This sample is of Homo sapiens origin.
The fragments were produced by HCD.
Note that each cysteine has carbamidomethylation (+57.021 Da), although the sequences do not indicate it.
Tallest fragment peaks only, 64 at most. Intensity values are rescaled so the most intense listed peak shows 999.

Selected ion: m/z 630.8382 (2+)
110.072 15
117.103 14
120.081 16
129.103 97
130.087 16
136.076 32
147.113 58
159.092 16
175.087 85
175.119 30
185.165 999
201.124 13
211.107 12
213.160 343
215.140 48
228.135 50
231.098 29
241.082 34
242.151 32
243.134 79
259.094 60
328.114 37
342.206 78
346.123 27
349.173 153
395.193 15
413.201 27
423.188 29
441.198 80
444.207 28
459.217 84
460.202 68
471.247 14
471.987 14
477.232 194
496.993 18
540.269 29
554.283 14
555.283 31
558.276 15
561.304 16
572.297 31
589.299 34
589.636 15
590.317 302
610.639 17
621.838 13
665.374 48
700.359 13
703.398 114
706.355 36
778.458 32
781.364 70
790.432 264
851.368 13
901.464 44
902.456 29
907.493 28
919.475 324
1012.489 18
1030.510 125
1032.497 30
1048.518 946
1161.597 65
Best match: VIEESILQSDK
Confidence in the match: 99%
Not ruled out: n/a
Modifications: none
Formula: C54H93N13O21
Monoisotopic mass: 1259.6609 Da
Precursor error: +0.8 ppm
Explained intensity: 84%
Neutral mass: 1259.662 Da
Peak labels: 147.113 is y_1 | 349.173 is y_3 | 477.232 is y_4 | 590.317 is y_5 | 703.398 is y_6 | 790.432 is y_7 | 919.475 is y_8 | 1048.518 is y_9 | 1161.597 is y_10 | 213.160 is b_2 | 342.206 is b_3 | 471.247 is b_4 | 558.276 is b_5 | 129.103 is y_1-H2O | 130.087 is y_1-NH3 | 459.217 is y_4-H2O | 460.202 is y_4-NH3 | 901.464 is y_8-H2O | 902.456 is y_8-NH3 | 1030.510 is y_9-H2O | 540.269 is b_5-H2O | 185.165 is a_2 | 621.838 is precursor-H2O++ | 201.124 is SI internal | 215.140 is IE-CO internal | 231.098 is EE-CO internal | 241.082 is EE-H2O internal | 242.151 is LQ internal | 243.134 is IE internal | 259.094 is EE internal | 328.114 is EES-H2O internal | 346.123 is EES internal | 444.207 is LQSD internal